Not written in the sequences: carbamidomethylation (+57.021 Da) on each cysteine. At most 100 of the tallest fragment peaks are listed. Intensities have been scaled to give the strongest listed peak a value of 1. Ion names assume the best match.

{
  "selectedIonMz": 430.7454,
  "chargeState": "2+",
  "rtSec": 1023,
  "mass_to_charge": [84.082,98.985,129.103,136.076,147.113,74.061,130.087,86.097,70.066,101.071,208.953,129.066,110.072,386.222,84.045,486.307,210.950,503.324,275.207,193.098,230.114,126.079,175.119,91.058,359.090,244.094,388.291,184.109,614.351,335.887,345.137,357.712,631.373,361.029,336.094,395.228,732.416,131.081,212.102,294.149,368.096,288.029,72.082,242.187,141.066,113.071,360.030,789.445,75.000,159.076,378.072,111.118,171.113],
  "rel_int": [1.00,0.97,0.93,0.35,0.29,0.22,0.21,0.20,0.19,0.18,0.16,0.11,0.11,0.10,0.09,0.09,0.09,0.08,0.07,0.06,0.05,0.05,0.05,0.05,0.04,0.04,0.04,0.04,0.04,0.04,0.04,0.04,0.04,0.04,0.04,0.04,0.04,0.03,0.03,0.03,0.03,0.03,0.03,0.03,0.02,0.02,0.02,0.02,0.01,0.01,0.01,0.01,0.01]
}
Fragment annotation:
immonium T	74.06
immonium Q-NH3	84.05
immonium K-NH3	84.08
immonium L/I	86.10
a2	101.07
b2	129.07
y1-H2O	129.10
y1-NH3	130.09
y1	147.11
b3-H2O	212.10
b3	230.11
y2	275.21
y6-H2O²⁺	357.71
y7-H2O²⁺	386.22
y3	388.29
y7²⁺	395.23
y4	503.32
y5-NH3	614.35
y5	631.37
y6	732.42
y7	789.45
Candidates, best first: {"AGTQDLKK": 0.99}
PTMs: none | Molecular formula: C36H65N11O13 | Calculated mass: 859.4763 Da | Matched intensity: 58% | Backbone bonds with an ion: 7 of 7 | Precursor neutral mass: 859.476 Da

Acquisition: The analysed material came from Arabidopsis thaliana. The sample: strain: Col-0; material: roots; treatment: naphthyl acetic acid; dose: 5 µM; time: 3 days after treatment (17 days growth); medium: 0.3x Murashige and Skoog, 1% sucrose, liquid; extract: anti-GFP co-immunoprecipitation of crosslinked microsomes. Peptides were generated by digestion with trypsin. Measured on Q Exactive.